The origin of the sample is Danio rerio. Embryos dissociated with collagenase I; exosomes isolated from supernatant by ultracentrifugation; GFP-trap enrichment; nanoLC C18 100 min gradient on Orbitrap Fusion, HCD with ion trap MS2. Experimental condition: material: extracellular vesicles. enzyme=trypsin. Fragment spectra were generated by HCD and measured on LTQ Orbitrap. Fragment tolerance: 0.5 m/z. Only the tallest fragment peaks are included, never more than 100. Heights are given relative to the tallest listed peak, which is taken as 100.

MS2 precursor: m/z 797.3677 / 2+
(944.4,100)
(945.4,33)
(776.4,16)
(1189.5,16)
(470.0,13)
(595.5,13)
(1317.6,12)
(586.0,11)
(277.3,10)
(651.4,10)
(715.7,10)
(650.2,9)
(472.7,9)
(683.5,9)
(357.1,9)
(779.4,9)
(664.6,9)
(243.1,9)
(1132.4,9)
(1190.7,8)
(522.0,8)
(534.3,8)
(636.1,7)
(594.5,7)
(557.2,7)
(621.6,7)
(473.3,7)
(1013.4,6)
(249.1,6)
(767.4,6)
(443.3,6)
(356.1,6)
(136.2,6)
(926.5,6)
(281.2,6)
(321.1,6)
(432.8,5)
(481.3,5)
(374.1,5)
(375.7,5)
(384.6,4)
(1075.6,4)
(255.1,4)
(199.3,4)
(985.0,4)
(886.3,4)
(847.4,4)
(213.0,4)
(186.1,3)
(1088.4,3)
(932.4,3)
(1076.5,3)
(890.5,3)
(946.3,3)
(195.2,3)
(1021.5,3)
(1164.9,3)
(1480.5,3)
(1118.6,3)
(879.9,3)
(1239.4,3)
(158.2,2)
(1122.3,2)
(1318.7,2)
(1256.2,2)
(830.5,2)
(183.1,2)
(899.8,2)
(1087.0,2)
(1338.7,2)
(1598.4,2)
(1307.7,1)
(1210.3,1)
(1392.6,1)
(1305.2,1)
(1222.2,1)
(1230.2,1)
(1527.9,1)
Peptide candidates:
* LYQGGMPAGGC(cam)GAQAR	near certain, 99%
Formula: C65H104N22O21S2 | Monoisotopic mass: 1592.7188 Da | Bond coverage: 6 of 15 | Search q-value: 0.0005
Peak annotations: [(374.1, "y3+"), (776.4, "y8+"), (944.4, "y10+"), (472.7, "y10++"), (1189.5, "y13+"), (595.5, "y13++"), (1317.6, "y14+"), (277.3, "b2+"), (650.2, "b6+"), (932.4, "b10+"), (158.2, "y1-NH3+"), (356.1, "y3-H2O+"), (357.1, "y3-NH3+"), (830.5, "y9-NH3+"), (926.5, "y10-H2O+"), (249.1, "a2+"), (1132.4, "y12+ or b12-NH3+"), (136.2, "imm(Y)"), (945.4, "y10+ M+1"), (1190.7, "y13+ M+1"), (1318.7, "y14+ M+1")]